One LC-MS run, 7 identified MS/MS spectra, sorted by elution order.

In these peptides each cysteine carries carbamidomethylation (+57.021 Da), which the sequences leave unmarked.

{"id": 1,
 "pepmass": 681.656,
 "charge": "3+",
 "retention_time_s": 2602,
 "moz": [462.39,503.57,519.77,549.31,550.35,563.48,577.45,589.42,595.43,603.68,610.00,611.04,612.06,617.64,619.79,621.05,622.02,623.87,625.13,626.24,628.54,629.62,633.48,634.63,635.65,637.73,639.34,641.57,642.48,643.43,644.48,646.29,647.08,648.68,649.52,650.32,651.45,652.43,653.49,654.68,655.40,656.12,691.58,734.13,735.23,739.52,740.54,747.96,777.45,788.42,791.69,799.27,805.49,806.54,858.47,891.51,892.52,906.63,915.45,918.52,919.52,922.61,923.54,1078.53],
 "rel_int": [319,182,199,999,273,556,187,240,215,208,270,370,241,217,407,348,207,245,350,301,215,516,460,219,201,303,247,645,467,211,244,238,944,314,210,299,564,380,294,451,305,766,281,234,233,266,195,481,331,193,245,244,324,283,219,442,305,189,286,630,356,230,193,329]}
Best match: AQEKNAYLSM(+15.99)NDISTEGR 99%
Formula: C83H135N25O33S | Calculated monoisotopic mass: 2041.9375 Da | Matched intensity: 33%
Matched peaks: 462.39 y4; 549.31 y5 +S; 777.45 y7 +DI; 891.51 y8 +N; 519.77 y9(2+) +M(+15.99); 563.48 y10(2+) +S; 619.79 y11(2+) +L; 922.61 y16(2+); 805.49 b7; 918.52 b8 +L; 503.57 b9(2+) +S; 691.58 b12(2+) +M(+15.99)ND; 747.96 b13(2+) +I; 791.69 b14(2+) +S; 906.63 b16(2+) +TE; 788.42 b7-NH3; 550.35 y5+i; 892.52 y8+i; 919.52 b8+i

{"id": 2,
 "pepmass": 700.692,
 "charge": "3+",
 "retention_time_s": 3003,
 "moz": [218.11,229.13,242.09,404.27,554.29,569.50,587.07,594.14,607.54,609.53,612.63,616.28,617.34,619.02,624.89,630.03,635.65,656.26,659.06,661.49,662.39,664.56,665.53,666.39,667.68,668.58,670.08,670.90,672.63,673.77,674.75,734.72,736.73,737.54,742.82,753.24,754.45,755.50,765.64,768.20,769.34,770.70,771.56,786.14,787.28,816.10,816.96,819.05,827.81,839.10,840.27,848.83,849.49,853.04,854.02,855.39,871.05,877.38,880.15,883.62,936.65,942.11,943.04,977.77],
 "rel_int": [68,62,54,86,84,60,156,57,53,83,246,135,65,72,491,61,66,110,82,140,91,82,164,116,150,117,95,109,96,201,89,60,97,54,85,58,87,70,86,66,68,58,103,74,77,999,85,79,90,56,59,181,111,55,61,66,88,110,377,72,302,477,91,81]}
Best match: VELKGTVRPAGDFNPDADAK 99%
Formula: C91H146N26O31 | Calculated monoisotopic mass: 2099.0647 Da | Matched intensity: 53%
Matched peaks: 218.11 y2 +AK; 404.27 y4 +AD; 616.28 y6 +PD; 877.38 y8 +FN; 609.53 y12(2+); 736.73 y14(2+) +VR; 816.10 y16(2+) +GT; 880.15 y17(2+) +K; 587.07 y17(3+); 936.65 y18(2+) +L; 624.89 y18(3+); 229.13 b2 +VE; 883.62 b8; 612.63 b12(2+); 742.82 b14(2+) +FN; 848.83 b16(2+) +PD; 942.11 b18(2+) +AD; 977.77 b19(2+) +A; 871.05 y17-H2O(2+); 617.34 y6+i

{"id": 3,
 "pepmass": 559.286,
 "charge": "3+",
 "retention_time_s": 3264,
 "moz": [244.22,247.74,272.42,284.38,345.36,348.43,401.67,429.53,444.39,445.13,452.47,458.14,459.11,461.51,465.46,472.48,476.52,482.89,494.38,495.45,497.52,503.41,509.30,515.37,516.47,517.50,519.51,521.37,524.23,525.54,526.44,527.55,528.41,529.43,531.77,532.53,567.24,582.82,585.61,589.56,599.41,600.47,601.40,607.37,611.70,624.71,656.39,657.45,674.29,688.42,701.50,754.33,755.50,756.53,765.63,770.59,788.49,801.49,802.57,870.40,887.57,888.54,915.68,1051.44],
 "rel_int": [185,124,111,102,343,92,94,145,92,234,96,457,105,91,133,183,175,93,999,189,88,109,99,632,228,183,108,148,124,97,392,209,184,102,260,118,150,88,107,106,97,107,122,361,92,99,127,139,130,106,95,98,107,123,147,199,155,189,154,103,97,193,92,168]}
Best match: EGNQDKFSYLPIHK 99%
Formula: C76H114N20O23 | Calculated monoisotopic mass: 1674.8366 Da | Matched intensity: 19%
Matched peaks: 284.38 y2 +HK; 494.38 y4 +PI; 607.37 y5 +L; 770.59 y6 +Y; 429.53 y7(2+) +S; 624.71 y10(2+) +DKF; 495.45 y4+i

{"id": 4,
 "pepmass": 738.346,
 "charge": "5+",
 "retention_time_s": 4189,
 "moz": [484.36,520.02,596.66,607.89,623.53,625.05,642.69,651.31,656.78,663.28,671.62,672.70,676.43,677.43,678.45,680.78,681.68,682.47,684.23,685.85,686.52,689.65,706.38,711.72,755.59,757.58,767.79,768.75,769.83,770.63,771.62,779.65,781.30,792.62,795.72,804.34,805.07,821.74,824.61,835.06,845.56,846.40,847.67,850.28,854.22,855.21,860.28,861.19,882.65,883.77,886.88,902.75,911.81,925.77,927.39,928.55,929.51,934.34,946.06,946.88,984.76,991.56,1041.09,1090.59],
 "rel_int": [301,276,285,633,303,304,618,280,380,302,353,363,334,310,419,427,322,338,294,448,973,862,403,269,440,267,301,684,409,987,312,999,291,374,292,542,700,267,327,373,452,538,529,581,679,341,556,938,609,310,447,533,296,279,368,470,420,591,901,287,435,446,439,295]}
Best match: LRVDRNSWQEGDTYTCVVMHEALHNHYTQK 90%
Formula: C158H239N49O50S2 | Calculated monoisotopic mass: 3686.7107 Da | Matched intensity: 10%
Matched peaks: 676.43 y5; 927.39 y7 +HN; 984.76 y16(2+); 484.36 b4; 911.81 b15(2+); 991.56 b16(2+) +C; 1041.09 b17(2+) +V; 1090.59 b18(2+) +V

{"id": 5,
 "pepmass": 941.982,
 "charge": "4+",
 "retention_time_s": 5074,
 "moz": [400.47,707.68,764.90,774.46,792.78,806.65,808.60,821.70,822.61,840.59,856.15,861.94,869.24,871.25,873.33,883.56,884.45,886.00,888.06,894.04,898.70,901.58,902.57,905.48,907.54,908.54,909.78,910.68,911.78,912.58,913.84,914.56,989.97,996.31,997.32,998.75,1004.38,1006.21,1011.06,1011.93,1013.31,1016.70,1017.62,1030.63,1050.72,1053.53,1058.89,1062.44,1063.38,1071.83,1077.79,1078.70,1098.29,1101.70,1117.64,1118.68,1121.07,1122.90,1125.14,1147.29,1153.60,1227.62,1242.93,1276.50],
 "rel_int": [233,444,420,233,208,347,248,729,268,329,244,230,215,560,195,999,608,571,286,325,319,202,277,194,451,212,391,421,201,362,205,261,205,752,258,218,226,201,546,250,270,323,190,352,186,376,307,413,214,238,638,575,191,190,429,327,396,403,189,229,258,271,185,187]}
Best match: (+42.01)-SM(+15.99)EESIIRIPPYHYIHVLDQNSNVSRVEVGPK 90%
Formula: C166H262N46O52S | Calculated monoisotopic mass: 3763.8992 Da | Matched intensity: 36%
Matched peaks: 400.47 y4; 996.31 y18(2+); 1227.62 y21(2+) +YHY; 1276.50 y22(2+) +P; 883.56 y23(3+) +P; 1011.06 y26(3+) +IRI; 1004.38 b8; 1117.64 b9 +I; 806.65 b13(2+); 888.06 b14(2+) +Y; 1013.31 b16(2+) +IH; 1062.44 b17(2+) +V; 1122.90 b28(3+); 1153.60 y11-H2O; 764.90 y14(2+) or y20(3+); 871.25 y16(2+) or y8; 1077.79 y19(2+) or y28(3+); 1118.68 b9+i

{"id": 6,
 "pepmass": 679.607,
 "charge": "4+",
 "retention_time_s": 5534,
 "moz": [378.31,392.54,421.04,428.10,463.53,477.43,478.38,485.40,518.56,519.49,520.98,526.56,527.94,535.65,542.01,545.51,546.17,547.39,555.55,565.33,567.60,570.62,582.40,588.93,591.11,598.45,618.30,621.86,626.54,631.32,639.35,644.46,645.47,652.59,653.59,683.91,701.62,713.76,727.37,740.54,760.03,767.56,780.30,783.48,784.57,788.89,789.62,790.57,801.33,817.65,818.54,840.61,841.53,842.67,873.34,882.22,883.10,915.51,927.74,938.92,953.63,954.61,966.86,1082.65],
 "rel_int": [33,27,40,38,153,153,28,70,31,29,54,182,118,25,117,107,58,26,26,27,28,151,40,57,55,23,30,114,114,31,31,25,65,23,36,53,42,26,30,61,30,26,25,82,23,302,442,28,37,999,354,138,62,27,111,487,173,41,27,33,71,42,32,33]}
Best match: LIRDVWGIEGPIDAAFTRVNCQGK 90%
Formula: C120H191N35O35S | Calculated monoisotopic mass: 2714.3963 Da | Matched intensity: 54%
Matched peaks: 626.54 y11(2+); 683.91 y12(2+) +D; 788.89 y14(2+) +PI; 526.56 y14(3+); 817.65 y15(2+) +G; 545.51 y15(3+); 882.22 y16(2+) +E; 783.48 b6; 840.61 b7 +G; 953.63 b8 +I; 477.43 b8(2+); 1082.65 b9 +E; 542.01 b9(2+); 570.62 b10(2+) +G; 873.34 y16-H2O(2+) or y16-NH3(2+); 784.57 b6+i; 841.53 b7+i; 954.61 b8+i

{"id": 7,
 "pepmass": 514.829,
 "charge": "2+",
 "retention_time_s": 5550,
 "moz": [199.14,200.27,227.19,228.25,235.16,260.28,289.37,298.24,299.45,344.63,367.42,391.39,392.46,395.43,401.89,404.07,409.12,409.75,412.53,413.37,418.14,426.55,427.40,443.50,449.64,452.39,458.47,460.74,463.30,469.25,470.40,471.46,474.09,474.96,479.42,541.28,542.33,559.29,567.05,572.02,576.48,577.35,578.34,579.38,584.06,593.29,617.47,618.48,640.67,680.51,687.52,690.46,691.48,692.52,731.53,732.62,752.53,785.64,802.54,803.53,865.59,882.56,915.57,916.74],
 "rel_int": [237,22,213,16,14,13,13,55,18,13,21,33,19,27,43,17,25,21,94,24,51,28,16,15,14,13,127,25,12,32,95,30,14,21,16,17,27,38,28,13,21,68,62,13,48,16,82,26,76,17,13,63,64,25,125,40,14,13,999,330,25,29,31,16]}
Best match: ILPKFSVPK 90%
Formula: C51H85N11O11 | Calculated monoisotopic mass: 1027.6430 Da | Matched intensity: 57%
Matched peaks: 577.35 y5; 802.54 y7 +PK; 401.89 y7(2+); 915.57 y8 +L; 458.47 y8(2+); 227.19 b2 +IL; 882.56 b8; 559.29 y5-H2O; 865.59 b8-NH3; 199.14 a2; 803.53 y7+i; 916.74 y8+i

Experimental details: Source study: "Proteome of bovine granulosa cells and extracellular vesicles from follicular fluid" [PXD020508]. The material is from Bos taurus. Conditions of this sample: material: follicular fluid extracellular vesicles; setting: small antral follicles 3-6 mm; extract: SDS-PAGE 10 bands, in-gel trypsin digest. Digestion: trypsin. Instrument for these spectra: LTQ Orbitrap Velos. Fragment m/z values are accurate only to about 0.5.